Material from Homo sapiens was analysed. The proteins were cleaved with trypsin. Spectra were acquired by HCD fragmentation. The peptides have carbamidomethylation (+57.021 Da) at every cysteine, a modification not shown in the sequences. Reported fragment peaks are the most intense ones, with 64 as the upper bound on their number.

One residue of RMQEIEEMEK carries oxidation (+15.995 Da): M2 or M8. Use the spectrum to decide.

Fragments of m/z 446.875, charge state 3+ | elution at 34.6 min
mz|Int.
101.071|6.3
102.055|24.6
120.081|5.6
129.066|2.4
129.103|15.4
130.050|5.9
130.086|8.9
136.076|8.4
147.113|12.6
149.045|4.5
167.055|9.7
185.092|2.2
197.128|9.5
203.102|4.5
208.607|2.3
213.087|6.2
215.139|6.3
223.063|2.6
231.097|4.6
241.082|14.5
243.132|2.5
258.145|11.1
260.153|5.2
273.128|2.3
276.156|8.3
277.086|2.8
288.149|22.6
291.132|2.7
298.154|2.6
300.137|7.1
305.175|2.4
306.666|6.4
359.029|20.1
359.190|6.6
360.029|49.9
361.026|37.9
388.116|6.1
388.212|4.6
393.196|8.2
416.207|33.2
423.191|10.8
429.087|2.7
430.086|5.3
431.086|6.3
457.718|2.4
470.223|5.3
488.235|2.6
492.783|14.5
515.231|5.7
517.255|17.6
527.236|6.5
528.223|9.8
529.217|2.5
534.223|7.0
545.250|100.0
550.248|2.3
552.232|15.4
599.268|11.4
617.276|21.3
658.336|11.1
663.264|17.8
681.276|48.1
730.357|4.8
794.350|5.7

Placement on M8 fits b3 at 416.207, b4 at 545.250 and y5 at 681.276; placement on M2 does not. With the modification at M8, the peptide reads RMQEIEEM(+15.99)EK.

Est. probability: 99%
Matched peaks:
- 101.071: Imm-Q
- 102.055: Imm-E
- 129.103: y1-H2O
- 130.086: y1-NH3
- 147.113: y1
- 208.607: b3²⁺
- 215.139: internal-EI-CO
- 243.132: internal-EI
- 258.145: y2-H2O
- 260.153: a2
- 273.128: b4²⁺
- 276.156: y2
- 277.086: internal-EM(+15.99)
- 288.149: b2
- 359.190: y3-CH4SO
- 388.212: a3
- 416.207: b3
- 423.191: y3
- 488.235: y4-CH4SO
- 517.255: a4
- 527.236: b4-H2O
- 528.223: b4-NH3
- 534.223: y4-H2O
- 545.250: b4
- 552.232: y4
- 617.276: y5-CH4SO
- 658.336: b5
- 663.264: y5-H2O
- 681.276: y5
- 730.357: y6-CH4SO